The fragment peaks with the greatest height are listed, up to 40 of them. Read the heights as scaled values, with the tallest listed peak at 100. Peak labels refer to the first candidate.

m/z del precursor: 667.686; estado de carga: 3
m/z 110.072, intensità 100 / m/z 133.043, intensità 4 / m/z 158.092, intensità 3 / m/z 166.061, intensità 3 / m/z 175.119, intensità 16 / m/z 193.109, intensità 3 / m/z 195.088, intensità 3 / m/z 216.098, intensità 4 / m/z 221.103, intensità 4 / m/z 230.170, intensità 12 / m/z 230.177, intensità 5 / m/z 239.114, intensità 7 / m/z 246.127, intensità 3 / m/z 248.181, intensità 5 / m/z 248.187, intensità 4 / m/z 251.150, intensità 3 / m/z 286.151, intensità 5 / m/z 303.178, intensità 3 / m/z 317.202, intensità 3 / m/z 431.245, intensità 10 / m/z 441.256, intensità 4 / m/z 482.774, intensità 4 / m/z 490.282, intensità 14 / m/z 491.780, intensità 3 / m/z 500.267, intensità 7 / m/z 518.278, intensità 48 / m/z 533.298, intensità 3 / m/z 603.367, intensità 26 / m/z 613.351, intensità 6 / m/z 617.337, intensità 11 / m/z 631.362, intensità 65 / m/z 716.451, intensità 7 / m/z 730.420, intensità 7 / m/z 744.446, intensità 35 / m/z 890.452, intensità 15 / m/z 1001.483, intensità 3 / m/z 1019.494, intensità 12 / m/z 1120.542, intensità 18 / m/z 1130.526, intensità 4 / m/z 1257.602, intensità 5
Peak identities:
- 175.119: y1 +R
- 303.178: y2 +Q
- 617.337: y5 +SQV
- 730.420: y6 +L
- 890.452: y7 +C(cam)
- 1019.494: y8 +E
- 1120.542: y9 +T
- 1257.602: y10 +H
- 317.202: b1 +(tmt)-S
- 431.245: b2 +N
- 518.278: b3 +S
- 631.362: b4 +L
- 744.446: b5 +I
- 441.256: b6^2 +H
- 491.780: b7^2 +T
- 158.092: y1-17
- 286.151: y2-17
- 1001.483: y8-18
- 500.267: b3-18
- 613.351: b4-18
- 482.774: b7-18^2
- 490.282: a3
- 603.367: a4
- 716.451: a5
- 216.098: int SQ
- 221.103: int HT-18
- 239.114: int HT
- 251.150: int IH
- 110.072: H immonium
- 133.043: C(cam) immonium
- 230.170: cleaved tag
Call: (tmt)-SNSLIHTEC(cam)LSQVQR
ID confidence: very high
Modifications: a TMT 6/10/11-plex tag on the N-terminus and carbamidomethylation on C9 | Share of listed intensity explained: 93% | Backbone bonds with an ion: 12 of 14 | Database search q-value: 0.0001 | Protein: Origin recognition complex subunit 4 (ORC4, O43929) | Protein positions: 8-22 | Measured neutral mass: 2000.036 Da

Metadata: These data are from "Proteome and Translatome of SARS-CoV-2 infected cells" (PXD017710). Sample origin: Homo sapiens. Conditions of this sample: run type: fraction series; material: cells; fraction: 8. Peptides were generated by digestion with trypsin. Which instrument and fragmentation? Q Exactive HF and HCD.